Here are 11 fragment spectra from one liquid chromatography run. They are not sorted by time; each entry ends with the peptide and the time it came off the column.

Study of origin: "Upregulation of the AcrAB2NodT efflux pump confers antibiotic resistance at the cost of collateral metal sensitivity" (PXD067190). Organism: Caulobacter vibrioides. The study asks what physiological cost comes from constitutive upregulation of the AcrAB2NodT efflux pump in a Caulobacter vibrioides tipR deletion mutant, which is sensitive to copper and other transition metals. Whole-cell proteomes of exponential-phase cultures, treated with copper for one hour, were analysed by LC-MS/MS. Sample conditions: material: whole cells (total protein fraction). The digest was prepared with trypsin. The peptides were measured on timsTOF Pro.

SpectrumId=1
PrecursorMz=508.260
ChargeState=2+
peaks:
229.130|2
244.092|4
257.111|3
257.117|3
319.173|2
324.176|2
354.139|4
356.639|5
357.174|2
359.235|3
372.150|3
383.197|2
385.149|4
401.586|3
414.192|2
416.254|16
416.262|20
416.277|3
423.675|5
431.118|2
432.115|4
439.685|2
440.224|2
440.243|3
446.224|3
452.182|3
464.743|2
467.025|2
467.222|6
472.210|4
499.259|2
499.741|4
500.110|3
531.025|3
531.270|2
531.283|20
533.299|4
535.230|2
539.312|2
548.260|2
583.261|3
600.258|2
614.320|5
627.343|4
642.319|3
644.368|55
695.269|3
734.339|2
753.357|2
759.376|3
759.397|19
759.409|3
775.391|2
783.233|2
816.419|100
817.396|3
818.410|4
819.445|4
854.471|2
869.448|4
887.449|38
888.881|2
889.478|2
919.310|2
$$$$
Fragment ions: 359.235 is y3 +LAR, 416.262 is y4 +G, 531.283 is y5 +D, 644.368 is y6 +L, 759.397 is y7 +D, 816.419 is y8 +G, 887.449 is y9 +A, 372.150 is b5, 600.258 is b7 +LD, 229.130 is y2-NH3, 627.343 is y6-NH3, 869.448 is y9-H2O, 354.139 is b5-H2O, 467.222 is b6-H2O, 499.259 is parent-H2O^2, 499.741 is parent-NH3^2, 244.092 is internal AGD, 357.174 is internal AGDL
Proposed peptides:
  GAAGDLDGLAR 99%
RT: 14.1 min

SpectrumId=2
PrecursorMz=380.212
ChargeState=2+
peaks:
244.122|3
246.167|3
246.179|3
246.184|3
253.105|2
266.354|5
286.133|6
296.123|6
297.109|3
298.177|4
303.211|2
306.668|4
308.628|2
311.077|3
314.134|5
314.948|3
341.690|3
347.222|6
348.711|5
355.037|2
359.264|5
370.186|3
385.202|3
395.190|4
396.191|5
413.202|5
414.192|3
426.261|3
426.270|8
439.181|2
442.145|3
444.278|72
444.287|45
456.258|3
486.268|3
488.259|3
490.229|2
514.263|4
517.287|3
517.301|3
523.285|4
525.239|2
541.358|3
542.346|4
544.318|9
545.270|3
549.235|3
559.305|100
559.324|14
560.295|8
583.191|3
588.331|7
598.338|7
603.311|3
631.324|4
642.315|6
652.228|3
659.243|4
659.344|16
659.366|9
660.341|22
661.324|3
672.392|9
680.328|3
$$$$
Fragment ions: 246.184 is y2 +VK, 444.278 is y4 +PT, 559.305 is y5 +D, 672.392 is y6 +I, 413.202 is b4, 426.270 is y4-H2O, 395.190 is b4-H2O, 296.123 is internal DPT-H2O, 298.177 is internal PTV, 314.134 is internal DPT
Proposed peptides:
  SIDPTVK 98%
RT: 8.5 min

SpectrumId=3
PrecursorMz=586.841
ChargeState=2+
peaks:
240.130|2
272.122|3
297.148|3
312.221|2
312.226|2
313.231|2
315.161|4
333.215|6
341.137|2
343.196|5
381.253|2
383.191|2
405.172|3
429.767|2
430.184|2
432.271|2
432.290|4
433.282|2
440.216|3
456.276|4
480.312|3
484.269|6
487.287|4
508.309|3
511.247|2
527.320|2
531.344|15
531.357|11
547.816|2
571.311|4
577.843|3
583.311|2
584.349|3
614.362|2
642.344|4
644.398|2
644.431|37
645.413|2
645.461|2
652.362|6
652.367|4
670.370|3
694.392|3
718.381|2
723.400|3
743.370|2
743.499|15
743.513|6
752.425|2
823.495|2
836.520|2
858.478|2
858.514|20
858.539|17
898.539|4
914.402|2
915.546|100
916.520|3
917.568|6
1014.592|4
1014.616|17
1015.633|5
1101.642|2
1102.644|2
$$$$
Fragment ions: 333.215 is y3 +SVK, 531.344 is y5 +VV, 644.431 is y6 +I, 743.499 is y7 +V, 858.539 is y8 +D, 429.767 is y8^2, 915.546 is y9 +G, 1014.616 is y10 +V, 1101.642 is y11 +S, 315.161 is b4, 642.344 is b7 +DVI, 240.130 is b3-H2O, 511.247 is b6-H2O, 723.400 is b8-H2O, 577.843 is parent-H2O^2, 272.122 is internal VGD, 312.226 is internal VIV, 1102.644 is y11 iso1
Proposed peptides:
  ASVGDVIVVSVK 90%
RT: 21.1 min

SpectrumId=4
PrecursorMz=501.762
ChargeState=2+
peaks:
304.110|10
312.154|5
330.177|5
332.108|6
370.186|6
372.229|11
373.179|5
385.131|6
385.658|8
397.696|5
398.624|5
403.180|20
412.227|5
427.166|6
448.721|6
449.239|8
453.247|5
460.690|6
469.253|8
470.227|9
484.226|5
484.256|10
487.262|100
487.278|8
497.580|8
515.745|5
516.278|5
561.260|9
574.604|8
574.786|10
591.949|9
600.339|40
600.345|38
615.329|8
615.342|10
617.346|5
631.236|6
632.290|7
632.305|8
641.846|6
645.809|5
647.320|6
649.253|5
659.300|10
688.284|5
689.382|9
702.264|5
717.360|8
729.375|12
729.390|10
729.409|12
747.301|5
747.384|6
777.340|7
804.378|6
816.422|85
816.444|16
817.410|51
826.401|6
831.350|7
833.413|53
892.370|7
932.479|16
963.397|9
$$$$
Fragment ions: 487.262 is y4, 600.345 is y5 +I, 729.390 is y6 +E, 816.422 is y7 +S, 403.180 is b4, 373.179 is y3-NH3, 469.253 is y4-H2O, 449.239 is y8-H2O^2
Proposed peptides:
  SVSEIPTNR 99%
RT: 9.3 min

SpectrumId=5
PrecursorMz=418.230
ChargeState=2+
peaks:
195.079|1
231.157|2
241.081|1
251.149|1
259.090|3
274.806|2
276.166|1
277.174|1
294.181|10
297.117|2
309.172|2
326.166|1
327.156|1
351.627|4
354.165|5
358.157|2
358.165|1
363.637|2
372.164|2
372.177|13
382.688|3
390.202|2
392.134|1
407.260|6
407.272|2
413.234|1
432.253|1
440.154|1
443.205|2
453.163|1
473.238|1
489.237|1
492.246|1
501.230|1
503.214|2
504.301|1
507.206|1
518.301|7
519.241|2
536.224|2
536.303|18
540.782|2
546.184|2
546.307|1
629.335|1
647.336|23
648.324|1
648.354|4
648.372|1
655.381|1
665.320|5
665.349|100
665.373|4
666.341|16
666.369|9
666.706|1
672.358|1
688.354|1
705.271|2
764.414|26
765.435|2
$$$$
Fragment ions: 294.181 is y2 +FK, 407.260 is y3 +L, 536.303 is y4 +E, 665.349 is y5 +E, 764.414 is y6 +V, 518.301 is y4-H2O, 647.336 is y5-H2O, 648.324 is y5-NH3, 241.081 is internal EE-H2O, 259.090 is internal EE, 354.165 is internal EEL-H2O, 358.157 is internal VEE, 372.177 is internal EEL, 390.202 is internal ELF, 519.241 is internal EELF
Proposed peptides:
  AVEELFK 99%
RT: 16.5 min

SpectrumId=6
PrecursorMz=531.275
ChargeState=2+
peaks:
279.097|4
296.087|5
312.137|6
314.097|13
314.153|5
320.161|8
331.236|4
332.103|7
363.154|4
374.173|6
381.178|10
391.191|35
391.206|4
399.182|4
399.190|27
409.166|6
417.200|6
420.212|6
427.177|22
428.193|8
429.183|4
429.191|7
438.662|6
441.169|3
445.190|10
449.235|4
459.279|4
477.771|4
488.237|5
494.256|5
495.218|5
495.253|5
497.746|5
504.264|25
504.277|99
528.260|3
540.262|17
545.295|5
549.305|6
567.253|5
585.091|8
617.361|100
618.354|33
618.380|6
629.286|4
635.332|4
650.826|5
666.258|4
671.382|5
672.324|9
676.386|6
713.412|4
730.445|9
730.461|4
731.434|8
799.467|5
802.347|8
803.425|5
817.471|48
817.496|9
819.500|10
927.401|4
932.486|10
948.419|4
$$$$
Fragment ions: 391.191 is y3 +SER, 504.277 is y4 +I, 617.361 is y5 +L, 730.445 is y6 +I, 817.471 is y7 +S, 932.486 is y8 +D, 332.103 is b3 +EDS, 445.190 is b4 +I, 374.173 is y3-NH3, 713.412 is y6-NH3, 799.467 is y7-H2O, 314.097 is b3-H2O, 427.177 is b4-H2O, 540.262 is b5-H2O
Proposed peptides:
  EDSILISER 99%
RT: 15.5 min

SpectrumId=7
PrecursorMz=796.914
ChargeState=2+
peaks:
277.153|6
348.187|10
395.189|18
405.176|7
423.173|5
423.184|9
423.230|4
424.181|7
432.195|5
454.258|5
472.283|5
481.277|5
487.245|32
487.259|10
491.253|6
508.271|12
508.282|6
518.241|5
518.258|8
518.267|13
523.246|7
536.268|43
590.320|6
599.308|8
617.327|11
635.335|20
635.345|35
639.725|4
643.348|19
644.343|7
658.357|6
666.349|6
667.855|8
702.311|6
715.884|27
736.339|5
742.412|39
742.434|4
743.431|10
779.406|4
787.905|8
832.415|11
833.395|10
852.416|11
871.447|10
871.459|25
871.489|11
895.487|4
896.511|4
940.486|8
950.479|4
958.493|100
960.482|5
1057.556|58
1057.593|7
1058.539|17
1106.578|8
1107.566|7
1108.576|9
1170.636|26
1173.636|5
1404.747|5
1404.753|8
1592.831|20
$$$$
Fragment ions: 487.245 is y5, 643.348 is y6 +R, 742.412 is y7 +V, 871.459 is y8 +E, 958.493 is y9 +S, 1057.556 is y10 +V, 1170.636 is y11 +L, 1404.747 is y13 +AY, 423.184 is b4, 536.268 is b5 +L, 635.335 is b6 +V, 950.479 is b9 +SEV, 1106.578 is b10 +R, 666.349 is b12^2 +PQ, 715.884 is b13^2 +V, 940.486 is y9-H2O, 658.357 is y12-H2O^2, 405.176 is b4-H2O, 518.258 is b5-H2O, 617.327 is b6-H2O, 833.395 is b8-H2O, 395.189 is a4, 508.271 is a5, 787.905 is parent-H2O^2, 277.153 is internal YL
Proposed peptides:
  TSAYLVSEVRPQVSG 99%
RT: 18.8 min

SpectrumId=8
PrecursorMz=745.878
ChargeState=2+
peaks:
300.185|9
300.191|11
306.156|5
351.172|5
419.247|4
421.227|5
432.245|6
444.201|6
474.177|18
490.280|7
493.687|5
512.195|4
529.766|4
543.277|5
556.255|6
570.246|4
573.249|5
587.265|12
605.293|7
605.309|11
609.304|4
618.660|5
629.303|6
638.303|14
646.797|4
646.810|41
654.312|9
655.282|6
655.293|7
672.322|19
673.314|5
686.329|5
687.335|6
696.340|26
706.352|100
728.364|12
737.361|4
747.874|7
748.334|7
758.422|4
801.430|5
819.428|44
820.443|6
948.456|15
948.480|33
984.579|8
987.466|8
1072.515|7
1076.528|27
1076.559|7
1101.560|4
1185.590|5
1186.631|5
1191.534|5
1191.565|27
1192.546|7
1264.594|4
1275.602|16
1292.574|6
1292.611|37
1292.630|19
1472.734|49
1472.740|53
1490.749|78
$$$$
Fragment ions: 306.156 is y2 +MR, 419.247 is y3 +I, 490.280 is y4 +A, 605.309 is y5 +D, 706.352 is y6 +T, 819.428 is y7 +L, 948.480 is y8 +E, 1076.528 is y9 +Q, 1191.565 is y10 +D, 1292.611 is y11 +T, 646.810 is y11^2, 696.340 is y12^2 +V, 300.191 is b3 +VVT, 543.277 is b5 +DQ, 672.322 is b6 +E, 1072.515 is b10, 1185.590 is b11 +I, 801.430 is y7-H2O, 529.766 is y9-H2O^2, 1275.602 is y11-NH3, 638.303 is y11-NH3^2, 687.335 is y12-H2O^2, 654.312 is b6-H2O, 655.293 is b6-NH3, 737.361 is parent-NH3^2, 1490.749 is parent
Proposed peptides:
  VVTDQELTDAIMR 99%
RT: 22.4 min

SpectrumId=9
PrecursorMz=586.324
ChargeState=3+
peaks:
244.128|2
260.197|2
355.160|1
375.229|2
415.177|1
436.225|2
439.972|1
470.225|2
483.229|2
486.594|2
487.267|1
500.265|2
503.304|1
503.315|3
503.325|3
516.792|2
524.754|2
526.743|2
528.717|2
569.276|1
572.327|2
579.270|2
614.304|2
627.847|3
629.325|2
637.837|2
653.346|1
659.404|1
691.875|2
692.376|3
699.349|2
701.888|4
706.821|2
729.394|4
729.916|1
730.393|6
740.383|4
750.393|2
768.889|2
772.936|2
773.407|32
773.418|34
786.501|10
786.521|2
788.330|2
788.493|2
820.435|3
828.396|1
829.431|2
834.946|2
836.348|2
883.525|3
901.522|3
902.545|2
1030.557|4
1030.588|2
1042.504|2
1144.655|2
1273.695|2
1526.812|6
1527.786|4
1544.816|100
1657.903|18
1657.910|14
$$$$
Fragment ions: 260.197 is y2 +IK, 375.229 is y3 +D, 503.315 is y4 +K, 786.501 is y7 +GLI, 901.522 is y8 +D, 1030.588 is y9 +E, 572.327 is y10^2 +I, 729.394 is y13^2 +GQE, 486.594 is y13^3, 1544.816 is y14 +S, 1657.903 is y15 +I, 614.304 is b6, 691.875 is b13^2, 883.525 is y8-H2O, 627.847 is y11-H2O^2, 692.376 is y12-NH3^2, 1526.812 is y14-H2O, 1527.786 is y14-NH3, 820.435 is y15-H2O^2, 740.383 is b14-H2O^2, 244.128 is internal KD, 415.177 is internal IEDG
Proposed peptides:
  VISGQEIEDGLIKDIK 99%
RT: 23.8 min

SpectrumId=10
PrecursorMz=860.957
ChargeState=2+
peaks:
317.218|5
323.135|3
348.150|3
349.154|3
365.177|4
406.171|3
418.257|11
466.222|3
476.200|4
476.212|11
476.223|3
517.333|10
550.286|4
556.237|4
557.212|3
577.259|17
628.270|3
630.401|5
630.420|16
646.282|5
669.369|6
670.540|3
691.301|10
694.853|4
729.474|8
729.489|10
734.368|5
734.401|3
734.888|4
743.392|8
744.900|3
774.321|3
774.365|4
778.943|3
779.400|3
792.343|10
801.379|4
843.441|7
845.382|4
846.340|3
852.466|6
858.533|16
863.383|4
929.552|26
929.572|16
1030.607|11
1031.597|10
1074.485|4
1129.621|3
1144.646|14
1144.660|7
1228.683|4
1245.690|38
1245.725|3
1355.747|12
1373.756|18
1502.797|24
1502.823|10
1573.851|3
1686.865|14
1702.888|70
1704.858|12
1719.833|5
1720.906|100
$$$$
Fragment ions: 317.218 is y3 +GIK, 517.333 is y5 +VT, 630.420 is y6 +L, 729.489 is y7 +V, 858.533 is y8 +E, 929.572 is y9 +A, 1030.607 is y10 +T, 1144.660 is y11 +N, 1245.690 is y12 +T, 1373.756 is y13 +Q, 1502.797 is y14 +E, 1573.851 is y15 +A, 348.150 is b3 +FAE, 476.212 is b4 +Q, 577.259 is b5 +T, 691.301 is b6 +N, 792.343 is b7 +T, 863.383 is b8 +A, 1228.683 is y12-NH3, 1355.747 is y13-H2O, 743.392 is y14-NH3^2, 845.382 is b8-H2O, 1074.485 is b10-NH3, 1720.906 is parent
Proposed peptides:
  FAEQTNTAEVLVTGIK 99%
RT: 22.6 min

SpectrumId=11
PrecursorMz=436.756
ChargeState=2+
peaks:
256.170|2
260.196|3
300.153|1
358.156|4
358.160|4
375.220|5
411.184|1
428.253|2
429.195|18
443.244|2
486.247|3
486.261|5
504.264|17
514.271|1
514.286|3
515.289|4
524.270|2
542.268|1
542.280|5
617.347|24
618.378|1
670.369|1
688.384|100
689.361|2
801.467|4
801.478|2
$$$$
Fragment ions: 260.196 is y2 +IK, 375.220 is y3 +D, 504.264 is y4 +E, 617.347 is y5 +I, 688.384 is y6 +A, 801.467 is y7 +I, 670.369 is y6-H2O, 358.160 is internal IED, 429.195 is internal AIED
Proposed peptides:
  AIAIEDIK 99%
RT: 16.4 min